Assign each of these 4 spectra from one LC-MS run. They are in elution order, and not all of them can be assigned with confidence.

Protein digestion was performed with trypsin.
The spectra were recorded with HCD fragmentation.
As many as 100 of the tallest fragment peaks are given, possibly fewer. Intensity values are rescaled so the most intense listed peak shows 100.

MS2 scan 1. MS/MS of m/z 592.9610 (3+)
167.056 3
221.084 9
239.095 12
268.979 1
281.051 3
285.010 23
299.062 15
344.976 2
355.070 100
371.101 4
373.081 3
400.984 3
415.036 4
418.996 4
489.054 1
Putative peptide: no reliable match

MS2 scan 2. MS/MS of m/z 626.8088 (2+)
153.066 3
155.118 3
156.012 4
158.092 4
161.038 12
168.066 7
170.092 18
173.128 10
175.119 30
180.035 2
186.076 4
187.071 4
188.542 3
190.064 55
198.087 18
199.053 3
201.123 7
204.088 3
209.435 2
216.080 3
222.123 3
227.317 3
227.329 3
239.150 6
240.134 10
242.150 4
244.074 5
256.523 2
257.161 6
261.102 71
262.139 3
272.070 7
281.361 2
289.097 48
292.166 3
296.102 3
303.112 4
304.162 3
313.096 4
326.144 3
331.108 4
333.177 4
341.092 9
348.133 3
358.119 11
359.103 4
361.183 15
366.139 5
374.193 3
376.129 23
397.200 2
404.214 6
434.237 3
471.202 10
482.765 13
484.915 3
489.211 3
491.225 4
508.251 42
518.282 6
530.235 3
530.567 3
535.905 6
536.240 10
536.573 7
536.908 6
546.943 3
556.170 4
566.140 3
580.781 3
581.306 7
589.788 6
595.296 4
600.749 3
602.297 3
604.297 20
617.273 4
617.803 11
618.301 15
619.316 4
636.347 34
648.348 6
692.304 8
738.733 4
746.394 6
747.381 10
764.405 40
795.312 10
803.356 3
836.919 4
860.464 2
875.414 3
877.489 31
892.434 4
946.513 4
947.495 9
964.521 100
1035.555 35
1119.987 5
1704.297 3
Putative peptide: GC[+57.0215]GTLFKNAER
How sure: very high, 99%
Mass error: +0.0 ppm; Cleavages seen: 5 of 10; Residues whose order the peaks leave open: G1-C2, G3-T4, F6-A9
Peak assignments: 158.092 is y1-NH3 | 175.119 is y1 | 190.064 is a2 | 304.162 is y2 | 348.133 is a4 | 358.119 is b4-H2O | 374.193 is y6-NH3++ | 376.129 is b4 | 471.202 is b5-H2O | 489.211 is b5 | 518.282 is y9++ | 589.788 is y10-NH3++ | 617.803 is precursor-H2O++ | 618.301 is precursor-NH3++ | 746.394 is y6-H2O | 747.381 is y6-NH3 | 764.405 is y6 | 860.464 is y7-NH3 | 877.489 is y7 | 1035.555 is y9

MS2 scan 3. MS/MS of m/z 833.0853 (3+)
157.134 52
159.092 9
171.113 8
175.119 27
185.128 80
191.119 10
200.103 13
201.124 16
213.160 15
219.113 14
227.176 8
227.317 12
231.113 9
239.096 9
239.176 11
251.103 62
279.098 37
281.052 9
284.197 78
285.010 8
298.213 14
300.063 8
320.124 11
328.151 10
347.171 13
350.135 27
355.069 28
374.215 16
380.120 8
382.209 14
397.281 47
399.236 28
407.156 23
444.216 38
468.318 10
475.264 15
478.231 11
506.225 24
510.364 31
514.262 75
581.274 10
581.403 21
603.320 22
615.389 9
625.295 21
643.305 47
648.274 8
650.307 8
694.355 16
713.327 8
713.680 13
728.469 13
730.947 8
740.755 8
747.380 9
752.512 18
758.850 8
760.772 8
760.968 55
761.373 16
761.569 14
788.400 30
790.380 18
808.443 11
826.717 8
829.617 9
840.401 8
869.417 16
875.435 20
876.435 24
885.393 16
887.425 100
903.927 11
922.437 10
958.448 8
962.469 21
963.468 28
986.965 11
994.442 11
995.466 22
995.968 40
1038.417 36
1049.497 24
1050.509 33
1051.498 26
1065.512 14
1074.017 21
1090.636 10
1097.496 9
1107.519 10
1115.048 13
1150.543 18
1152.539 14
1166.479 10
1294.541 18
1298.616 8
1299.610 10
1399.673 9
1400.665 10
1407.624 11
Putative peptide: unassigned
Several fragments fit a peptide of similar m/z: DYAGVFSDAGLTFTSSSGQQTAQR, 3+, precursor 832.05. Ions: 175.119 is y1 | 279.098 is b2 | 350.135 is b3 | 374.215 is y3 | 407.156 is b4 | 475.264 is y4 | 506.225 is b5 | 603.320 is y5 | 788.400 is y7 | 875.435 is y8 | 962.469 is y9 | 1049.497 is y10 | 1150.543 is y11

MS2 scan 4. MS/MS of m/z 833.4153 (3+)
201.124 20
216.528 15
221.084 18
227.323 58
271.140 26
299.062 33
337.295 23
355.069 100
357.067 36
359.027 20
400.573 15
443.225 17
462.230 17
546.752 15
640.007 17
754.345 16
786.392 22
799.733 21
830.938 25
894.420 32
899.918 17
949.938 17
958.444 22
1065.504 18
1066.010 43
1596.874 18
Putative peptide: SISIAQVYTEC[+57.0215]TQRPSSTQVSR
How sure: very low, 35%
Peak assignments: 201.124 is b2 | 949.938 is y16++